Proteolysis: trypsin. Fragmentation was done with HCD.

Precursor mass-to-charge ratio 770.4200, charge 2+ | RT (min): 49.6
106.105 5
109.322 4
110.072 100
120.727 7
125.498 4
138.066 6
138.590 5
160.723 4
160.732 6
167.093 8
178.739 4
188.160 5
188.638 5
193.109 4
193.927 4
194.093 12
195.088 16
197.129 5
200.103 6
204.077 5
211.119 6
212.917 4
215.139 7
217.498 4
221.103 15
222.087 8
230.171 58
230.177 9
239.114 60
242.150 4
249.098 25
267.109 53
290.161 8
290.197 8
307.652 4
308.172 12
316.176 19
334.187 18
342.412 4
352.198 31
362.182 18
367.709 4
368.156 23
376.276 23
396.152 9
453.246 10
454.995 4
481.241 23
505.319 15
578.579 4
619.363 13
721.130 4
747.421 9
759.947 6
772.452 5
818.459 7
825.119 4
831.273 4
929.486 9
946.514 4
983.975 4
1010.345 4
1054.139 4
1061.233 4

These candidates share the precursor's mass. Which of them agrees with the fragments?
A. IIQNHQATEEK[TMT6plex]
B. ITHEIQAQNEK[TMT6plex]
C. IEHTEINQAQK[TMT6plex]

ITHEIQAQNEK[TMT6plex], labeled B. Counting the matched b and y ions gives 2 for A, 9 for B and 3 for C.

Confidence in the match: near certain
Peak identities:
mz,ion
110.072,imm(H)
230.171,cleaved tag
352.198,b3
368.156,internal THE
376.276,y1
481.241,b4
334.187,b3-H2O
505.319,y2
619.363,y3
453.246,a4
929.486,y6-NH3
747.421,y4
818.459,y5
215.139,b2
197.129,b2-H2O
946.514,y6